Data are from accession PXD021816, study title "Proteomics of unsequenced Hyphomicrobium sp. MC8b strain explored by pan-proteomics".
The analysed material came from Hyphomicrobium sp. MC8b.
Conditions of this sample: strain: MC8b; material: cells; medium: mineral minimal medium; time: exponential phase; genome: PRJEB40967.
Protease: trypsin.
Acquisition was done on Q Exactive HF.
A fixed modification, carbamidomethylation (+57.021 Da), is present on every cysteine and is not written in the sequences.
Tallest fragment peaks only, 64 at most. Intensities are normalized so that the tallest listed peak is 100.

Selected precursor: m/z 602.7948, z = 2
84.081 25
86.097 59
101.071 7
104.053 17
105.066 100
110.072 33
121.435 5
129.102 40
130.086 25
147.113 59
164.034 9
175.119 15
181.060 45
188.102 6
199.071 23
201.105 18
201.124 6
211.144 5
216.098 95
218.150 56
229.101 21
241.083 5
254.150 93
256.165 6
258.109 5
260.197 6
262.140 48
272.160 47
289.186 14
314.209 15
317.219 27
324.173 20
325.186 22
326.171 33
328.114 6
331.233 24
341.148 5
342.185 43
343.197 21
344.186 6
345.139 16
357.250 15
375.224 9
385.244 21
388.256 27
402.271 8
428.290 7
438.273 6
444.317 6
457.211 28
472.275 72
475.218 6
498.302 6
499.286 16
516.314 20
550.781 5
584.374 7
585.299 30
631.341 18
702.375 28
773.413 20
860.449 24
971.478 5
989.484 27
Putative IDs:
#1 SQESAADQAGLK (confident)
Chemical formula: C48H81N15O21; Theoretical neutral mass: 1203.5731 Da; Backbone bonds with an ion: 10 of 11; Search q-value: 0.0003; Source protein: Peptidase M48 Ste24p (HYPDE_27688, N0B4R4); Position in protein: 186-197; Measured neutral mass: 1203.575 Da
Peak labels:
84.081	immonium K-NH3
86.097	immonium L/I
101.071	immonium Q
129.102	y1-H2O
130.086	y1-NH3
147.113	y1
188.102	a2
199.071	b2-NH3
216.098	b2
258.109	int(AAD)
260.197	y2
317.219	y3
328.114	b3-NH3
345.139	b3
388.256	y4
499.286	y5-NH3
516.314	y5
631.341	y6
702.375	y7
773.413	y8
860.449	y9
971.478	y10-H2O
989.484	y10